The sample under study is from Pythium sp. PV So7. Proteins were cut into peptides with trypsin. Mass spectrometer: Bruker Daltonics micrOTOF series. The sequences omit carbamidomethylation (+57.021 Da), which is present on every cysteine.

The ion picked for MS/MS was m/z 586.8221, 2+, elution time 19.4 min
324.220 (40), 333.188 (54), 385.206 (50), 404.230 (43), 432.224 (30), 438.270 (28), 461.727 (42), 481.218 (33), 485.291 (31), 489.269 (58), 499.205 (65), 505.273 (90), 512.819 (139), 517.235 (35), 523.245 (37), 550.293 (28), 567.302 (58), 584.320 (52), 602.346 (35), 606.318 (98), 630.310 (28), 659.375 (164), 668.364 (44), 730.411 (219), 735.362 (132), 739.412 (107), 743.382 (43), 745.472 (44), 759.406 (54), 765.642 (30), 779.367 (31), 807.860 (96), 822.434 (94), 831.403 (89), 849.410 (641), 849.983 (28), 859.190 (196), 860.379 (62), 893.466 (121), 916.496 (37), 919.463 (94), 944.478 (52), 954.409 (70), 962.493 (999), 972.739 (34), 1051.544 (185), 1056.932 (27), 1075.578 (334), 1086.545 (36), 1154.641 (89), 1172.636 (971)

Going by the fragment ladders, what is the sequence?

Precursor record: m/z 586.8221 | charge 2+ | neutral mass 1171.630 Da.

From the C-terminus, the y series, with water plus one proton (19.018) as its origin:
y2 333.188: +314.170 = possibly K + W
y3 404.230: +71.042 = A
y4 505.273: +101.043 = T
y5 606.318: +101.045 = T
y6 735.362: +129.044 = E
y7 849.410: +114.048 = N
y8 962.493: +113.083 = L/I
y9 1075.578: +113.085 = L/I
Gap between the last y ion and the whole peptide (MH+): 97.06 = P

b series, read from the N-terminus, starting from a proton (1.007):
b(n) 438.270: +437.263 = an open gap
b(n) 668.364: +230.094 = possibly E + T, or M + V

That gives PLLNETTA(314.170 Da); these steps do not settle the rest. L is written for L/I.

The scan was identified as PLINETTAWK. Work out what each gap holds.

314.170 Da is WK, whose residues add up to 314.174.
Its calculated mass is 1171.624 Da, and the precursor gives 1171.630.

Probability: 0.99
Annotation:
y2: 333.188
y3: 404.230
b4: 438.270
y4: 505.273
b5-NH3: 550.293
y5: 606.318
b6: 668.364
y6: 735.362
b8-H2O: 822.434
y7-H2O: 831.403
y7: 849.410
y8-H2O: 944.478
y8: 962.493
y9: 1075.578
prec: 1172.636